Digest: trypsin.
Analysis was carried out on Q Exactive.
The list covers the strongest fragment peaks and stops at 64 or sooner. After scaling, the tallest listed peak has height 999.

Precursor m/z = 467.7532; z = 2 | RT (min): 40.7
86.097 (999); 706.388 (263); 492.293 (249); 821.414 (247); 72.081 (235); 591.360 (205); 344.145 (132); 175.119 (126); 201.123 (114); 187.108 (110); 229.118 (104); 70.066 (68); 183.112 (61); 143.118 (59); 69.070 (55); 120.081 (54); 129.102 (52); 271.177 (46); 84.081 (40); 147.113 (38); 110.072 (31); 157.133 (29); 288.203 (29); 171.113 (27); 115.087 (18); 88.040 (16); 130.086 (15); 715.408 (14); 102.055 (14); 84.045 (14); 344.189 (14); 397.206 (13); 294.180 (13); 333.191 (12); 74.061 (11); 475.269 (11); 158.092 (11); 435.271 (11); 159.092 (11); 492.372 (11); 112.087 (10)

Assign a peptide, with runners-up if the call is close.
1) IDDVGFLR (near certain)

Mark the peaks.
imm(V) at 72.081, imm(L/I) at 86.097, imm(D) at 88.040, imm(R-NH3) at 112.087, imm(F) at 120.081, y1-NH3+ at 158.092, y1+ at 175.119, a2+ at 201.123, b2+ at 229.118, y2-NH3+ at 271.177, y2+ at 288.203, b3+ at 344.145, y3+ at 435.271, y4-NH3+ at 475.269, y4+ at 492.293, y5+ at 591.360, y6+ at 706.388, y7+ at 821.414